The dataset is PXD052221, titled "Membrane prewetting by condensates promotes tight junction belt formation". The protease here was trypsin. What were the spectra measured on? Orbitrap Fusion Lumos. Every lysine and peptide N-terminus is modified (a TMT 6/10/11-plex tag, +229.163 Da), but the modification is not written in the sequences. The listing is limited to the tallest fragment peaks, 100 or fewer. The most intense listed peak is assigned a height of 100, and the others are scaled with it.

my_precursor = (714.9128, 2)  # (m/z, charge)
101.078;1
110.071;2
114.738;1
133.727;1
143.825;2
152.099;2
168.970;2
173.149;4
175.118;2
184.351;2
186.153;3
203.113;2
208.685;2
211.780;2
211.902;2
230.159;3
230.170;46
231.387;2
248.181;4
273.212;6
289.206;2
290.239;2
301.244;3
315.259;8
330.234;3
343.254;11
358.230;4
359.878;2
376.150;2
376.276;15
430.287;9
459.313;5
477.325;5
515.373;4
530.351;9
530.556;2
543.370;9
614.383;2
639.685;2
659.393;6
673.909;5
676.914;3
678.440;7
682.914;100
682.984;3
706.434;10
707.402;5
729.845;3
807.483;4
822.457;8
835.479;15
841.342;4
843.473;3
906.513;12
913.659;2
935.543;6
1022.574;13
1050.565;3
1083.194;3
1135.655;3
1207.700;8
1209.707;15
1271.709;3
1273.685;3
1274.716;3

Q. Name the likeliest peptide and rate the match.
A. LSLYEAM(ox)K, confident, 99%

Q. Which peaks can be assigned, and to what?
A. 230.170: whole tag, 315.259: a1, 343.254: b1, 376.276: y1, 430.287: b2, 459.313: y2-CH4SO, 515.373: a3, 530.351: y3-CH4SO, 543.370: b3, 659.393: y4-CH4SO, 678.440: a4, 682.914: parent-CH4SO++, 706.434: b4, 807.483: a5, 822.457: y5-CH4SO, 835.479: b5, 906.513: b6, 935.543: y6-CH4SO, 1022.574: y7-CH4SO

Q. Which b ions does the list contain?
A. b1, b2, b3, b4, b5 and b6.

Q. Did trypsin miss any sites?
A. There are none.

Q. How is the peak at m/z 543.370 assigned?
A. m/z 543.370 is labelled b3, which refers to the first 3 residues (LSL), charge 1+.

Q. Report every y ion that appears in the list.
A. y1.